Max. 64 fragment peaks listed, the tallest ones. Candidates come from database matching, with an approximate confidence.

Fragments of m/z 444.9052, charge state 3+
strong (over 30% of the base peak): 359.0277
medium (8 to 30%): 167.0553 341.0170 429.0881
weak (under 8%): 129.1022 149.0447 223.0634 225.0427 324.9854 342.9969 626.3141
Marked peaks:
129.10,y1-H2O
626.31,b6-H2O
Match: EAIKSDITQAEK (60%)

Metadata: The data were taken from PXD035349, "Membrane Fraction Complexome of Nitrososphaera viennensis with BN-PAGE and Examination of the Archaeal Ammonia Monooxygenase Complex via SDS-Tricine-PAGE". The sample under study is from Nitrososphaera viennensis EN76. Sample conditions: strain: EN76; material: membrane fraction; medium: freshwater medium with ammonium chloride and pyruvate; setting: continuous bioreactor culture; extract: n-dodecyl-beta-D-maltoside solubilised membrane proteins, gel bands. Digestion: trypsin. The spectra were recorded on Q Exactive HF. Multiply charged fragments may be listed at their singly charged m/z, since the data were charge-deconvoluted.